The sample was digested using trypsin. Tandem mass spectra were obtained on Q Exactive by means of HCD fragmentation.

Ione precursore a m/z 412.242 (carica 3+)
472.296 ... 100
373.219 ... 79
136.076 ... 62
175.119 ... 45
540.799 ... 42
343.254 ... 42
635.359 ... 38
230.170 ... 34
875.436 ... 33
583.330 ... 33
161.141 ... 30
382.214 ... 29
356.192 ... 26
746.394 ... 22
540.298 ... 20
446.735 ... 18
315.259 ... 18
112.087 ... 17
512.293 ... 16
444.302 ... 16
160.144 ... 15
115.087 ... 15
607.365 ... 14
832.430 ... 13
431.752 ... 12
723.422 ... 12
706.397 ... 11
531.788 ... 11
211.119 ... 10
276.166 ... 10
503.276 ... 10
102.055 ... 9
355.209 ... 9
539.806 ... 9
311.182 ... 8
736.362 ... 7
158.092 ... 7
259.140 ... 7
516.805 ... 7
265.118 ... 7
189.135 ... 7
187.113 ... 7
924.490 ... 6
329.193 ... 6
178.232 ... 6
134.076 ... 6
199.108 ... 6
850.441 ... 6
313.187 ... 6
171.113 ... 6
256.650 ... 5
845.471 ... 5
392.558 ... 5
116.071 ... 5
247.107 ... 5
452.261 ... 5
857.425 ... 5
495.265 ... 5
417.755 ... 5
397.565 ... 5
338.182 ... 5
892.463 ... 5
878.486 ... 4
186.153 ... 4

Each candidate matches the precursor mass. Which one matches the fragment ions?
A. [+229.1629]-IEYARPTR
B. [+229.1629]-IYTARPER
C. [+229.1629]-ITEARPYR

Option: A; peptide: [+229.1629]-IEYARPTR. The matched b and y ions number 12 for A, 6 for B and 6 for C.

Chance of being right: 0.99
Explained peaks: 102.055: immonium E | 112.087: immonium R-NH3 | 136.076: immonium Y | 158.092: y1-NH3 | 171.113: PT-CO internal | 175.119: y1 | 187.113: y3 2+ | 199.108: PT internal | 230.170: intact tag | 256.650: y4-NH3 2+ | 259.140: y2-NH3 | 276.166: y2 | 315.259: a1 | 343.254: b1 | 355.209: y3-H2O | 356.192: y3-NH3 | 373.219: y3 | 382.214: y6 2+ | 431.752: b5 2+ | 444.302: a2 | 446.735: y7 2+ | 472.296: b2 | 512.293: y4-NH3 | 583.330: y5-NH3 | 607.365: a3 | 635.359: b3 | 706.397: b4 | 746.394: y6-NH3 | 845.471: b5-NH3 | 875.436: y7-NH3 | 892.463: y7